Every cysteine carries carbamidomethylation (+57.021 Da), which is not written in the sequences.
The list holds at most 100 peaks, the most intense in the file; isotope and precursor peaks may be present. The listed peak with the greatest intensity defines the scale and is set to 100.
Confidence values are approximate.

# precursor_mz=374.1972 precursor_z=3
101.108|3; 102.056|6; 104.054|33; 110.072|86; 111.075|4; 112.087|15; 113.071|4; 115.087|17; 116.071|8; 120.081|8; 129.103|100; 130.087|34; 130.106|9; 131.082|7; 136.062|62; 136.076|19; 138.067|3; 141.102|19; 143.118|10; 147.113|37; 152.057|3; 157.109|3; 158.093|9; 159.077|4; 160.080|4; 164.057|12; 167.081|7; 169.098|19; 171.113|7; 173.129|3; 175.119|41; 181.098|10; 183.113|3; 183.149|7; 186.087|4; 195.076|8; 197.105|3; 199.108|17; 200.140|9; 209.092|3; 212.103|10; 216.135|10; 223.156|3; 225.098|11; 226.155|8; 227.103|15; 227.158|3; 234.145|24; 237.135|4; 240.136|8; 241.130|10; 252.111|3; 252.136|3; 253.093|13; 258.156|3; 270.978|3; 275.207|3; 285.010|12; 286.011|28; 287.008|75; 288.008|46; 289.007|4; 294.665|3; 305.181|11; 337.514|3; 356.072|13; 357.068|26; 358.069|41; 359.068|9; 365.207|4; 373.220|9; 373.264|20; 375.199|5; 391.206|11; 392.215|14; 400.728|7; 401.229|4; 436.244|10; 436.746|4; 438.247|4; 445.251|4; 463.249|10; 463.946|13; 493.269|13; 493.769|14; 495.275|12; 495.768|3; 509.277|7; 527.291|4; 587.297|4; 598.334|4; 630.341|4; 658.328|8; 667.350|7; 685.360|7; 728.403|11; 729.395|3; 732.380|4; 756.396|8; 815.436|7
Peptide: MTRPTAASASK [99%]
PTMs: none | Calculated monoisotopic mass: 1119.5706 Da | Bond coverage: 8 of 10 | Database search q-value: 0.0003 | Source protein: Mucin-7 (NCU02952, Q7SHF2) | Position in protein: 388-398 | Residues the ladder does not order: T2-R3, P4-T5
Fragment ions:
y1-H2O: 129.103
y1: 147.113
y1-NH3: 130.087
imm(M): 104.054
y2: 234.145
imm(R-NH3): 112.087
y4: 392.215
y10(2+): 495.275
y3: 305.181
y5: 463.249
y2-H2O: 216.135
y1-H2O M+1: 130.106
b6: 658.328
b5: 587.297
y8: 732.380
a6: 630.341
imm(K): 101.108

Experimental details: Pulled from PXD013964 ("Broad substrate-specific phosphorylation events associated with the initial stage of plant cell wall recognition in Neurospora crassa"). Organism of origin: Neurospora crassa. Sample details: strain: FGSC 2489; genotype: wild type; medium: Vogel's salts, pre-grown on 2% sucrose; treatment: cellobiose; dose: 0.5%; time: 2 minute. Digestion: trypsin. The experiment used Q Exactive as its mass spectrometer.